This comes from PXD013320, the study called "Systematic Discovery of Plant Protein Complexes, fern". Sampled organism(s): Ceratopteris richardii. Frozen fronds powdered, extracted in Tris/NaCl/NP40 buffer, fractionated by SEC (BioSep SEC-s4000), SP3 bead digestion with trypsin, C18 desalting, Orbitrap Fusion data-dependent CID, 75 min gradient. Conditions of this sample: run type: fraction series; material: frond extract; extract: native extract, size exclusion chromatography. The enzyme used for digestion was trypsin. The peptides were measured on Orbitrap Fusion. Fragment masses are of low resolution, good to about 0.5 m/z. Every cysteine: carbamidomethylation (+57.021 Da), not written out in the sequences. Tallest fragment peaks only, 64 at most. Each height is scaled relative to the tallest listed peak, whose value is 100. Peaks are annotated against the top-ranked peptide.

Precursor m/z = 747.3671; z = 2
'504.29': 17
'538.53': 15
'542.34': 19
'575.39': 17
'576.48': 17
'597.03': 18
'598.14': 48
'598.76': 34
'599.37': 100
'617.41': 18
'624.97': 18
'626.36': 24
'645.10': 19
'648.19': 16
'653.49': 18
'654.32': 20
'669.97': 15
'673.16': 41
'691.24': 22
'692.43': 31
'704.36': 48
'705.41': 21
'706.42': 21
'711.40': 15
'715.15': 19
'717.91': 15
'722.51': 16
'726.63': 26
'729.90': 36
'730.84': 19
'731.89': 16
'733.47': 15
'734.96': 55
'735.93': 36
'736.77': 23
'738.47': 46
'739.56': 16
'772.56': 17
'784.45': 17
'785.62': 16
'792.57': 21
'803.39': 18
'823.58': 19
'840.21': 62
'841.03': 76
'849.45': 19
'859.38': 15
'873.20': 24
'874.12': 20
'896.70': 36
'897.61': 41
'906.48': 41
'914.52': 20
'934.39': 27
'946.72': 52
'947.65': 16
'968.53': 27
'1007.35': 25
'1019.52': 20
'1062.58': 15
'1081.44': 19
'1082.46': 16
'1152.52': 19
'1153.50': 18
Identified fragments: 504.29 y4; 575.39 y5; 704.36 y6; 803.39 y7; 934.39 y8; 1081.44 y9; 1152.52 y10; 626.36 y11++; 691.24 b6; 542.34 b5-H2O; 738.47 precursor-H2O++; 705.41 y6 M+1; 1082.46 y9 M+1
Top candidate: ELVAM[Oxidation]MVEADLEK [95%]
Modifications: oxidation on M5 | Chemical formula: C63H108N14O23S2 | Explained intensity: 18% | Protein: GDP-mannose 4,6-dehydratase (KP509_34G056900, A0A8T2QK35) | Location: 319-331 | Species: Ceratopteris richardii | Stretches of unproven order: E1-L2, D10-K13